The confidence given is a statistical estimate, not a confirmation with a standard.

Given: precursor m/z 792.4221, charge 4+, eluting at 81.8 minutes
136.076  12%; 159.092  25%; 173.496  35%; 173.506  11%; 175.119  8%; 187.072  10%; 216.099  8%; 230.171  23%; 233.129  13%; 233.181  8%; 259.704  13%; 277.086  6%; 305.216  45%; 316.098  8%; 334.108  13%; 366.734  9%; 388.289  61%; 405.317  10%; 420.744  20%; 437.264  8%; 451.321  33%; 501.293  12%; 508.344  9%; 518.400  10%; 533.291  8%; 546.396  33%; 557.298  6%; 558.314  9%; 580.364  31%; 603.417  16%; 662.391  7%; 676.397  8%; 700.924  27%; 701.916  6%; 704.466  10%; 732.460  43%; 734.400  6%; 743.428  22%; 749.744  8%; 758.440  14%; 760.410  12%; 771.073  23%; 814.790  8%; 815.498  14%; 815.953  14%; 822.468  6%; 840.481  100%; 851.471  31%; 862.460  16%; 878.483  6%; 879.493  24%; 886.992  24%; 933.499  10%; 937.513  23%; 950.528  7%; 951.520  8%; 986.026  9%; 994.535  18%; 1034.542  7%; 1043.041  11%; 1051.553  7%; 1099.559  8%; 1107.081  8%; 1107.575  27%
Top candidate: K(+304.21)LGEM(+15.99)WNNTAADDK(+304.21)QPYEK(+304.21) (confidence 99%)
Molecular formula: C121[13C]21H223N29[15N]6O43S | Backbone bonds with an ion: 16 of 18 | Protein: High mobility group protein B1 (Hmgb1, P63158) | Position in protein: 128-146 | Protein's organism: Mus musculus | Observed mass: 3165.659 Da
Fragment assignments: 840.481: y4; 305.216: cleaved tag; 732.460: b4; 451.321: y1; 546.396: b2; 851.471: y9++; 580.364: y2; 700.924: y6++; 159.092: imm W; 886.992: y10++; 879.493: b5; 937.513: y11++; 743.428: y3; 420.744: y4++; 994.535: y12++; 862.460: b5-NH3; 603.417: b3; 815.498: b5-CH4SO; 758.440: y7++; 815.953: y8++; 334.108: internal GEM(+15.99); 136.076: imm Y; 1043.041: y13-NH3++; 405.317: a1; 187.072: internal GE; 518.400: a2; 704.466: a4; 366.734: b4++; 986.026: y12-NH3++; 533.291: b6++; 216.099: internal NT; 316.098: internal GEM(+15.99)-H2O; 676.397: internal DK(+304.21)Q; 951.520: y5-NH3; 1051.553: y13++; 950.528: y5-H2O; 277.086: internal EM(+15.99); 734.400: internal ADDK(+304.21); 878.483: y10-NH3++; 822.468: y4-H2O

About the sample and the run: The sample derives from Mus musculus. The proteins were cleaved with trypsin. Spectra were acquired by HCD fragmentation; the instrument was Orbitrap Fusion.